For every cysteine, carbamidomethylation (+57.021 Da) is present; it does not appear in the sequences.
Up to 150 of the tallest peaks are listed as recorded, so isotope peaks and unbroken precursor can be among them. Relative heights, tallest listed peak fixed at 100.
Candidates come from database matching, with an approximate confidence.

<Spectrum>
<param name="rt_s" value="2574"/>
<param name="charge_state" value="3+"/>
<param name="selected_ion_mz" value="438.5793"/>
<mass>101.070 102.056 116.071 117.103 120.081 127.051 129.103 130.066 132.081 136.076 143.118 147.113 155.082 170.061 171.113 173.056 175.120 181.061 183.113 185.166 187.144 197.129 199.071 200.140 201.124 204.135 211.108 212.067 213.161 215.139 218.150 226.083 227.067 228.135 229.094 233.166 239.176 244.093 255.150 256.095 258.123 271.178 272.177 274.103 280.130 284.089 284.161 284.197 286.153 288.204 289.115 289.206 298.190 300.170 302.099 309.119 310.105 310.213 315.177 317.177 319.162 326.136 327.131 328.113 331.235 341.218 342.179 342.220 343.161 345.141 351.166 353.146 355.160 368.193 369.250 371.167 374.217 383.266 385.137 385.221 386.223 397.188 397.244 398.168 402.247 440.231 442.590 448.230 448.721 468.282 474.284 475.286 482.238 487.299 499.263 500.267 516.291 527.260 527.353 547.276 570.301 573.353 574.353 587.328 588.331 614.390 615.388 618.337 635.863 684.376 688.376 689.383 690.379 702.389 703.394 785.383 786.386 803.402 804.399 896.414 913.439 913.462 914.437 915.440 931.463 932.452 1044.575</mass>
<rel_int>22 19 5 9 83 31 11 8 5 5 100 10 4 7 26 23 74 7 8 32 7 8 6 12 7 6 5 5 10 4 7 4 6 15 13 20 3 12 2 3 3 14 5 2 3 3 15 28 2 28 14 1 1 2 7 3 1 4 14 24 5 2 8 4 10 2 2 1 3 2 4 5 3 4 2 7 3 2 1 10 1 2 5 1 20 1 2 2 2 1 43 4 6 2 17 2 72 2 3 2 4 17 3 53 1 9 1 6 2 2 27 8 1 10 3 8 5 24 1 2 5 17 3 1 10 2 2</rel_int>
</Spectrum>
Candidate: GLLVQDTANNIR
Match confidence: 0.99
Competing matches: none
PTMs: none | Formula: C55H96N18O19 | Monoisotopic mass: 1312.7099 Da | Precursor error: +4.7 ppm | Source protein: P83100 family protein (HMPREF9195_00864, A0AA87NV34) | Residues: 569-580 | Measured neutral mass: 1312.716 Da | Order not fixed by the main ion series: G1-L2
Matched peaks: a2 = 143.118, b2 = 171.113, y1 = 175.120, int LV-CO = 185.166, int VQ-CO = 200.140, int LV = 213.161, int VQ = 228.135, int NN = 229.094, int QD = 244.093, y2-NH3 = 271.178, b3 = 284.197, y2 = 288.204, y2 isotope = 289.206, int QDT-H2O = 327.131, int LVQ = 341.218, int NNI = 342.179, int VQD = 343.161, int QDT = 345.141, b4 = 383.266, y3-NH3 = 385.221, y3-NH3 isotope = 386.223, y3 = 402.247, y4-NH3 = 499.263, y4-NH3 isotope = 500.267, y4 = 516.291, y5-NH3 = 570.301, y5 = 587.328, y5 isotope = 588.331, y6 = 688.376, y7 = 803.402, y7 isotope = 804.399, y8 = 931.463
Probable co-eluting peptide: WAMLAQR, charge 2, m/z 438.23; its peaks: b2 = 258.123, y3 = 374.217, y4 = 487.299, y5 = 618.337, y6 = 689.383

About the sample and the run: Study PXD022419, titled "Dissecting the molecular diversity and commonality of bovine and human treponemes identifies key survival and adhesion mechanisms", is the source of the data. Recorded for this sample: organism: Treponema sp. T19; material: cell pellet. Protease for the digest: trypsin. Source instrument: Q Exactive.